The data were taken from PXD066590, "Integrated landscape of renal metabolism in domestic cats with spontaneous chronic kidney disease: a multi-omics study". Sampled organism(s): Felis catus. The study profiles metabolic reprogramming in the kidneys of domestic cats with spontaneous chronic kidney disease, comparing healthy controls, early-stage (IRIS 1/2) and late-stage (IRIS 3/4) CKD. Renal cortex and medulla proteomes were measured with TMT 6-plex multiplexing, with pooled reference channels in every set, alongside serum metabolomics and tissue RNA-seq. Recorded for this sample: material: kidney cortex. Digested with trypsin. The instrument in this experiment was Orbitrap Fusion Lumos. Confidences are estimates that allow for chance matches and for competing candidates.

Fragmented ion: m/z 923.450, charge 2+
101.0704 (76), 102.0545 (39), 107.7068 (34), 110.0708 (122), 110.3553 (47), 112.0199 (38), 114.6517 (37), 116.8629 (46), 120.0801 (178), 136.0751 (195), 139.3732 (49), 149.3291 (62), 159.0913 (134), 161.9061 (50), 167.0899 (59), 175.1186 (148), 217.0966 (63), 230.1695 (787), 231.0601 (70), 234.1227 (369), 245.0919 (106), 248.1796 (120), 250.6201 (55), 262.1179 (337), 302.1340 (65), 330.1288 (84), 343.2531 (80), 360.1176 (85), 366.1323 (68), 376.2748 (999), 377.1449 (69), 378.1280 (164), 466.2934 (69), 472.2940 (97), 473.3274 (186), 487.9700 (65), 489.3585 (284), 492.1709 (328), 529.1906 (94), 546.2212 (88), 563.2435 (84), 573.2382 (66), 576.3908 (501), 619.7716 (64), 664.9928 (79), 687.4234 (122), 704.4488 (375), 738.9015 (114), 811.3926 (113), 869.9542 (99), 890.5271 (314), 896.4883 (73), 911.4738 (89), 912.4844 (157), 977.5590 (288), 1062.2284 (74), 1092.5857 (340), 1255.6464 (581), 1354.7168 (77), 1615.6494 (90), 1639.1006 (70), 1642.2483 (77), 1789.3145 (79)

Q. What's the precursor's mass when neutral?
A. Result 1844.885 Da; calc: (m/z − 1.00728) × 2.

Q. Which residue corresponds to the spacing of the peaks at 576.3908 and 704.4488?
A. Gap: 128.0580 | Match: glutamine (Q) | Residue mass: 128.0586

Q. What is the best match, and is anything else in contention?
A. NFDDVYDSWQSIK[TMT6plex]
Posterior probability: 99%

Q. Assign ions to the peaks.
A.
376.2748,y1
489.3585,y2
576.3908,y3
704.4488,y4
890.5271,y5
977.5590,y6
1092.5857,y7
1255.6464,y8
1354.7168,y9
262.1179,b2
377.1449,b3
492.1709,b4
687.4234,y4-NH3
245.0919,b2-NH3
360.1176,b3-NH3
234.1227,a2
231.0601,int. DD
330.1288,int. DDV
378.1280,int. FDD
101.0704,imm(Q)
120.0801,imm(F)
136.0751,imm(Y)
159.0913,imm(W)
230.1695,tag ion